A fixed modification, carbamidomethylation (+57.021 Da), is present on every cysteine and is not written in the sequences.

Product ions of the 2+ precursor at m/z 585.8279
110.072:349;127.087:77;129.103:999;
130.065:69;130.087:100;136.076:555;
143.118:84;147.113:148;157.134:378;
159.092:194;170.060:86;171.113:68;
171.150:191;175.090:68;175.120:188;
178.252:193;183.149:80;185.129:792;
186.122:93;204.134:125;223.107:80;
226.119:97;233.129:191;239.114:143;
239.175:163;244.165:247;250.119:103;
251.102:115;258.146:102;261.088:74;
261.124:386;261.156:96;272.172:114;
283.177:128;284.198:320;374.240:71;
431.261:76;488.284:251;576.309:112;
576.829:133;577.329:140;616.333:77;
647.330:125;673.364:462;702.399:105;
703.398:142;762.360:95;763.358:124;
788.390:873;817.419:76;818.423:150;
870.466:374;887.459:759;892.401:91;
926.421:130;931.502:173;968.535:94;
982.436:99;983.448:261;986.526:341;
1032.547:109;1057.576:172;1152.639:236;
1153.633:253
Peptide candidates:
#1 IAVVDGQGGGIGK [99%]
Molecular formula: C50H87N15O17; Precursor mass error: +0.7 ppm; Matched intensity: 47%; Cleavages seen: 10 of 12; Observed mass: 1169.641 Da; Order taken from the database: G6-Q7, G10-I11
Peaks accounted for:
147.113  y(1)
204.134  y(2)
374.240  y(4)
431.261  y(5)
488.284  y(6)
673.364  y(8)
788.390  y(9)
887.459  y(10)
986.526  y(11)
1057.576  y(12)
185.129  b(2)
284.198  b(3)
129.103  y(1)-H2O
130.087  y(1)-NH3
186.122  y(2)-H2O
157.134  a(2)
576.829  prec-H2O++
577.329  prec-H2O++ iso1

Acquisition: Origin (species): Moorella thermoacetica ATCC 39073. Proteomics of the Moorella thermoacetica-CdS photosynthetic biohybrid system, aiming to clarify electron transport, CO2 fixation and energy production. Experimental condition: strain: ATCC 39073. enzyme=trypsin. Instrument and fragmentation method: Orbitrap Fusion Lumos, HCD.